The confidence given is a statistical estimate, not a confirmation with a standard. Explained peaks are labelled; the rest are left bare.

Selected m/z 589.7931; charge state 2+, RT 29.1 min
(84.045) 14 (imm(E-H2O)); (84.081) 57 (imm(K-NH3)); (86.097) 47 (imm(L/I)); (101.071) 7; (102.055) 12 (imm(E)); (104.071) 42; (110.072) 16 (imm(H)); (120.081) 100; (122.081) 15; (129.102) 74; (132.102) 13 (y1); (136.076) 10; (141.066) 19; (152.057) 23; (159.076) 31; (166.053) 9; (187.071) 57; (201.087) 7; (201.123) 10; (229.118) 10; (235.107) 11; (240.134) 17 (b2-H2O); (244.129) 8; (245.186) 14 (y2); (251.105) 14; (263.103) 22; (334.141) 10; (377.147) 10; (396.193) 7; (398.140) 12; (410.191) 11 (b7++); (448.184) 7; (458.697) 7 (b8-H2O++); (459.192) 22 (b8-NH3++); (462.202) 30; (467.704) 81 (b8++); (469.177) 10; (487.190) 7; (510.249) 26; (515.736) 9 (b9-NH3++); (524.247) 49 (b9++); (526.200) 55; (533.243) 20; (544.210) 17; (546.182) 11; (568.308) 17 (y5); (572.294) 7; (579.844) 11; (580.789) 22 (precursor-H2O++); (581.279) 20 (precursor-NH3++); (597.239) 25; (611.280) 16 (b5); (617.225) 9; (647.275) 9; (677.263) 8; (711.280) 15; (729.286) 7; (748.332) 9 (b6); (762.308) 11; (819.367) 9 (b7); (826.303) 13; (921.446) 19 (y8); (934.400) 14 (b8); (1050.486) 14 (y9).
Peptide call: KESEHHADLL
How sure: almost certain
Modified residues: none; Molecular formula: C50H79N15O18; Bonds covered: 7 of 9; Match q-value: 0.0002; Protein: Centromere protein F (CENPF, P49454); Taxon: Homo sapiens; Order not fixed by the main ion series: S3-H5

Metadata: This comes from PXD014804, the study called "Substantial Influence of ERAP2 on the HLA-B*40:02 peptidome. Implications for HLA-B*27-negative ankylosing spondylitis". Origin (species): Homo sapiens. Sample details: strain: HMy2.C1R transfected with HLA-B*40:02; material: B lymphoblastoid cells; extract: HLA class I-bound peptides (W6/32 immunoaffinity, acid elution). The spectra come from peptides that were not subjected to protease digestion. These are HCD spectra acquired on Q Exactive.